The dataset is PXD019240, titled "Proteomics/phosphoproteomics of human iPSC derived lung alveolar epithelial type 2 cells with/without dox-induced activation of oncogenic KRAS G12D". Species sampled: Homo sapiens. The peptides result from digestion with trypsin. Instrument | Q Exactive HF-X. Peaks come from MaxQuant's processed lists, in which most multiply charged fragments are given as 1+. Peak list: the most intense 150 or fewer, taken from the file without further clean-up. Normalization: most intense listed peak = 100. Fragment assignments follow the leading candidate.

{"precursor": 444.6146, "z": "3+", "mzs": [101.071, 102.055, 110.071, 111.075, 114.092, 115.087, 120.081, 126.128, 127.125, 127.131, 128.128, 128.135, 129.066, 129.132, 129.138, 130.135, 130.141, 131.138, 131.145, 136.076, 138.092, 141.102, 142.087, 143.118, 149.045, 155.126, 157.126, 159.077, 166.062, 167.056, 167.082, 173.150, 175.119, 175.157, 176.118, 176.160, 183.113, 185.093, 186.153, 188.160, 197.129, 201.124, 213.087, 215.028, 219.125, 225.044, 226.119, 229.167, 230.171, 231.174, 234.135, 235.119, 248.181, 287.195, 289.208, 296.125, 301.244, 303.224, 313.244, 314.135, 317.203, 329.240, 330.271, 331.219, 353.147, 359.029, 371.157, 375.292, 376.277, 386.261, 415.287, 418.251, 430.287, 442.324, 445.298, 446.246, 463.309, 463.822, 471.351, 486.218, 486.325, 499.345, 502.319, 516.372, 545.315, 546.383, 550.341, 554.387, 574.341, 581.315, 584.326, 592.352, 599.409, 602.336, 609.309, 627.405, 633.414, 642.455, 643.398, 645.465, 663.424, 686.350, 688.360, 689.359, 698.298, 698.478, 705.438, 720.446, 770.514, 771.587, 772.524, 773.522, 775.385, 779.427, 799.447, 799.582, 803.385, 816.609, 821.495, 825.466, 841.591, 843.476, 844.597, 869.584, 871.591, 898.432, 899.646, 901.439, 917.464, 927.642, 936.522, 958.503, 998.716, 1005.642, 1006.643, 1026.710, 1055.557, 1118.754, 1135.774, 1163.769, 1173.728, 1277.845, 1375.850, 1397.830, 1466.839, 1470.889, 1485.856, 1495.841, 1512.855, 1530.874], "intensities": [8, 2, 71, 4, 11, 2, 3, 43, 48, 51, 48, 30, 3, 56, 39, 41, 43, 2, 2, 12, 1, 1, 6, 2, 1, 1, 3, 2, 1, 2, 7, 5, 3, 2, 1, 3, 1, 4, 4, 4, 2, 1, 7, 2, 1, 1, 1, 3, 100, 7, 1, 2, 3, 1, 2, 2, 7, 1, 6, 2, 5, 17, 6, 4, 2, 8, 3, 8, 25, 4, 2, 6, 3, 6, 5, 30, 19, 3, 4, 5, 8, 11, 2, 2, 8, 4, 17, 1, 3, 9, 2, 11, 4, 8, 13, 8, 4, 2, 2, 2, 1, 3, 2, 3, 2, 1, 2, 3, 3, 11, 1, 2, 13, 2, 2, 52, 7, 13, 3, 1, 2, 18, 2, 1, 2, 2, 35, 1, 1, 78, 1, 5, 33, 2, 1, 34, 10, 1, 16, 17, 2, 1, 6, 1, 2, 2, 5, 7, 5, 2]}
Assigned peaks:
- y1 +K(+229.16), 376.277
- y2 +S, 463.309
- y3 +E, 592.352
- y4 +I, 705.438
- b1 +(+42.01)-V, 142.087
- b2 +K(+229.16), 499.345
- b3 +Q, 627.405
- y2-H2O, 445.298
- y3-H2O, 574.341
- y6-NH3, 1173.728
- a1, 114.092
- a2, 471.351
- a3, 599.409
- imm. Q, 101.071
- imm. E, 102.055
- cleaved tag, 230.171
- reporter ion, 126.128
- reporter ion, 127.125
- reporter ion, 127.131
- reporter ion, 128.128
- reporter ion, 128.135
- reporter ion, 129.132
- reporter ion, 129.138
- reporter ion, 130.135
- reporter ion, 130.141
- reporter ion, 131.138
- reporter ion, 131.145
- cleaved tag isotope, 231.174
Match: (+42.01)-VK(+229.16)QIESK(+229.16)
Confidence: 0.80
Close rivals: (+229.16)-LVNAIESK(+229.16) 0.10
Different peptides fit this precursor.
Neutral mass: 1330.822 Da